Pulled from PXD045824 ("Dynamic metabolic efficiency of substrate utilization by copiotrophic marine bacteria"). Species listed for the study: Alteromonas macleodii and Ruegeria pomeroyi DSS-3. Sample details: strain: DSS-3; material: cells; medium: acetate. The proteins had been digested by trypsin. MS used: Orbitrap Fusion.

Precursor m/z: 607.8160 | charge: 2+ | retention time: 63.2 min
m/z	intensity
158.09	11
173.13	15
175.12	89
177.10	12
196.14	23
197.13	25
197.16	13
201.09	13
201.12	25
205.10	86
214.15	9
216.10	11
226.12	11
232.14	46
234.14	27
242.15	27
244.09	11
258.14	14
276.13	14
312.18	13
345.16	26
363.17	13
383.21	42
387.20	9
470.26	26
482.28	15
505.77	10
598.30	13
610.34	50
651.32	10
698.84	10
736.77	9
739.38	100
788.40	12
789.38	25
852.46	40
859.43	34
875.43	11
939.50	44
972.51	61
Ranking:
- FGASIEQVAHR (firm)
Theoretical neutral mass: 1213.6204 Da; Bond coverage: 9 of 10; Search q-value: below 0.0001; Protein match: DNA-binding protein, putative (SPO1090, Q5LUG4); Position in protein: 293-303; Taxon: Ruegeria pomeroyi; Precursor neutral mass: 1213.617 Da; Residues the ladder does not order: F1-G2
Labelled peaks: 739.38 [y6], 175.12 [y1], 205.10 [b2], 610.34 [y5], 939.50 [y8], 383.21 [y3], 852.46 [y7], 470.26 [y8^2+], 345.16 [b4-H2O], 201.12 [int SI], 173.13 [int SI-CO], 482.28 [y4], 276.13 [b3], 363.17 [b4], 312.18 [y2], 177.10 [a2], 216.10 [int GAS], 158.09 [y1-NH3], 505.77 [y9^2+]